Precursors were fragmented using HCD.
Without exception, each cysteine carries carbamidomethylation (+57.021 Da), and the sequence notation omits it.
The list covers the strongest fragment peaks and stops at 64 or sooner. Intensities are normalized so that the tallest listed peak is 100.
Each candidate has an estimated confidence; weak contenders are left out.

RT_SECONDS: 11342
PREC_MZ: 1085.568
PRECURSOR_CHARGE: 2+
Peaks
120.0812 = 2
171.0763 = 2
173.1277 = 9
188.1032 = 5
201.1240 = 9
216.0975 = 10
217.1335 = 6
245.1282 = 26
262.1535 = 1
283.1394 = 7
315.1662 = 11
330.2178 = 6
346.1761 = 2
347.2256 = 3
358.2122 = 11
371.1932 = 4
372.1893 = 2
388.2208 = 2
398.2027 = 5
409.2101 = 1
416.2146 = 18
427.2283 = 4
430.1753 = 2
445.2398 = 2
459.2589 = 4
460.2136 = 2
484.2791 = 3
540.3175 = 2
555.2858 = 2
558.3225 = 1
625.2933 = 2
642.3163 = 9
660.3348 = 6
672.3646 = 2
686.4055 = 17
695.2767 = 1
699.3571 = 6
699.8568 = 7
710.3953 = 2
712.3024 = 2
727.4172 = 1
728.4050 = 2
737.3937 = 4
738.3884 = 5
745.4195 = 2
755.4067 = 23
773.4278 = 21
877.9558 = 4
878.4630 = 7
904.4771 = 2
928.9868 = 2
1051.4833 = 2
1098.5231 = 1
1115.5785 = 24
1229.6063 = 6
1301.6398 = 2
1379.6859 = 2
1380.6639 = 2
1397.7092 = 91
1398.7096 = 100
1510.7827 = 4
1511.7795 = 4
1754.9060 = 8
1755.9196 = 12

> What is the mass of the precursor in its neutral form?
A neutral mass of 2169.121 Da follows from (m/z − 1.00728) × 2.

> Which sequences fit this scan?
SLNTPFIPANPNMSPLESIK [0.99]

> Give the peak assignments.
120.08 [immonium F] | 173.13 [a2] | 188.10 [internal NT-CO] | 201.12 [b2] | 216.10 [internal NT] | 217.13 [internal PF-CO] | 245.13 [internal PF] | 283.14 [internal PAN] | 315.17 [b3] | 346.18 [internal TPF] | 347.23 [y3] | 358.21 [internal PFI] | 388.22 [a4] | 398.20 [b4-H2O] | 416.21 [b4] | 430.18 [internal PNMS] | 459.26 [internal TPFI] | 642.32 [b6-H2O] | 660.33 [b6] | 686.41 [y6] | 699.36 [y13^2] | 699.86 [y13^2+i] | 745.42 [a7] | 755.41 [b7-H2O] | 773.43 [b7] | 877.96 [y16^2] | 878.46 [y16^2+i] | 904.48 [y8] | 1115.58 [y10] | 1229.61 [y11] | 1379.69 [b13-H2O] | 1380.66 [b13-NH3] | 1397.71 [b13] | 1398.71 [b13+i] | 1510.78 [y14] | 1511.78 [y14+i] | 1754.91 [y16] | 1755.92 [y16+i]

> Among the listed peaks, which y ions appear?
y3, y6, y8, y10, y11, y13, y14 and y16.

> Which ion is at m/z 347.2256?
m/z: 347.2256 | Ion: y3 | Description: the last 3 residues (SIK), charge 1+